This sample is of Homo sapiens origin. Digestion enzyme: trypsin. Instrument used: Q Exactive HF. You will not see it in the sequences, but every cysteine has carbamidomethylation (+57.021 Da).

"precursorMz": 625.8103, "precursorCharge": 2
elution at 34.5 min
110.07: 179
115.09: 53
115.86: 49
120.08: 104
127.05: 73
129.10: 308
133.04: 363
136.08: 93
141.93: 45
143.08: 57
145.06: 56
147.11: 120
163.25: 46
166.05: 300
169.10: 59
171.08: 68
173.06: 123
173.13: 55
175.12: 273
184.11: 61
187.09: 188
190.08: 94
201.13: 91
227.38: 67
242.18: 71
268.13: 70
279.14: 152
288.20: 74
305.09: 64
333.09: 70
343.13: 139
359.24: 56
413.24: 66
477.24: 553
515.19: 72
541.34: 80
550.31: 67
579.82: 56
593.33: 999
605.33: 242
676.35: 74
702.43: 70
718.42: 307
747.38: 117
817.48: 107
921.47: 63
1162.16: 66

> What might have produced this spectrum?
GDCTVLKPTLM[Oxidation], 99%

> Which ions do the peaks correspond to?
166.05  y1
279.14  y2
477.24  y4
605.33  y5
718.42  y6
817.48  y7
173.06  b2
333.09  b3
413.24  y4-CH4SO
541.34  y5-CH4SO
515.19  b5-H2O
145.06  a2
305.09  a3
133.04  imm(C(cam))

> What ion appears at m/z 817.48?
Peak at m/z 817.48, assigned y7: the last 7 residues (VLKPTLM), charge 1+.

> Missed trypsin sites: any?
No missed sites.